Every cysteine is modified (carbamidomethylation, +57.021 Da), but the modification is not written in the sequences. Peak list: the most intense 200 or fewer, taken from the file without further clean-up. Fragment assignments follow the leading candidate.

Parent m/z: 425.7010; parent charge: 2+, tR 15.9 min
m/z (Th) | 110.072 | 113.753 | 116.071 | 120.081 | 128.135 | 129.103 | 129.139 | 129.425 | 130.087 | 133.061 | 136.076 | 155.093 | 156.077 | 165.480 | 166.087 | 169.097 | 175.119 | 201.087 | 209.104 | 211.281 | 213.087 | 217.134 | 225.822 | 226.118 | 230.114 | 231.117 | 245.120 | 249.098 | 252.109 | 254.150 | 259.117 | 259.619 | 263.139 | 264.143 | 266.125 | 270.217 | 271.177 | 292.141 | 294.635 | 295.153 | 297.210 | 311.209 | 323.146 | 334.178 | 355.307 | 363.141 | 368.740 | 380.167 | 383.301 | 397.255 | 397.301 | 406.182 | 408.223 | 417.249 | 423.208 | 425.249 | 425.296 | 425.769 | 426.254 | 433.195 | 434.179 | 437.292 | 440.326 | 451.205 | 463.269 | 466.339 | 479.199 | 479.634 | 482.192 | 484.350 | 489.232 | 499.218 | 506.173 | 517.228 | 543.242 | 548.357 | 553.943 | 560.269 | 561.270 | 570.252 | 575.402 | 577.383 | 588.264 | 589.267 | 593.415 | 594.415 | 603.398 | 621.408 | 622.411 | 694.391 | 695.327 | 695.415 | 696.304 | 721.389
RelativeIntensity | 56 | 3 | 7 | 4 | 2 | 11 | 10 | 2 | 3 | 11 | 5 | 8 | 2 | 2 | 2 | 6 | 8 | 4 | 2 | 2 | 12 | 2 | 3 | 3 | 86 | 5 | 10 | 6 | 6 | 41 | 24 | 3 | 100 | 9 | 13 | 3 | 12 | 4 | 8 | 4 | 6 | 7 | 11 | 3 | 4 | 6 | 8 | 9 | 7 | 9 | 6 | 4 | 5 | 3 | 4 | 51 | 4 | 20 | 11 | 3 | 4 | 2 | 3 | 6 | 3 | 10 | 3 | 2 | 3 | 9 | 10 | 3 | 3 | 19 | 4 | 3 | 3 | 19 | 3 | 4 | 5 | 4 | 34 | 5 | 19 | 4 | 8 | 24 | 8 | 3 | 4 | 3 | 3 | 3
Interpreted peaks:
| m/z | ion |
|---|---|
| 166.087 | y1 |
| 263.139 | y2 |
| 334.178 | y3 |
| 266.125 | b2 |
| 323.146 | b3 |
| 380.167 | b4 |
| 517.228 | b5 |
| 259.117 | b5++ |
| 588.264 | b6 |
| 294.635 | b6++ |
| 696.304 | y7-NH3 |
| 249.098 | b2-NH3 |
| 363.141 | b4-NH3 |
| 499.218 | b5-H2O |
| 570.252 | b6-H2O |
| 295.153 | a3 |
| 489.232 | a5 |
| 560.269 | a6 |
| 252.109 | int(GGH) |
| 110.072 | immonium H |
| 120.081 | immonium F |
| 259.619 | b5++ M+1 |
| 264.143 | y2 M+1 |
| 561.270 | a6 M+1 |
| 589.267 | b6 M+1 |
Ranking:
#1 HQGGHAPF (very strong)
PTMs: none
Calculated monoisotopic mass: 849.3882 Da
Matched intensity: 39%
Bond coverage: 6 of 7
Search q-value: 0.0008
Protein match: F420-dependent glucose-6-phosphate dehydrogenase (fgd1, P9WNE1)
Taxon: Mycobacterium tuberculosis
Observed mass: 849.387 Da
Peptide ends: one end was not made by the enzyme

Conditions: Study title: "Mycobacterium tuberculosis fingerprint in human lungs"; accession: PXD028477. Species in the dataset: Homo sapiens and Mycobacterium tuberculosis H37Rv. The digest was prepared with trypsin. Source instrument: Q Exactive HF-X.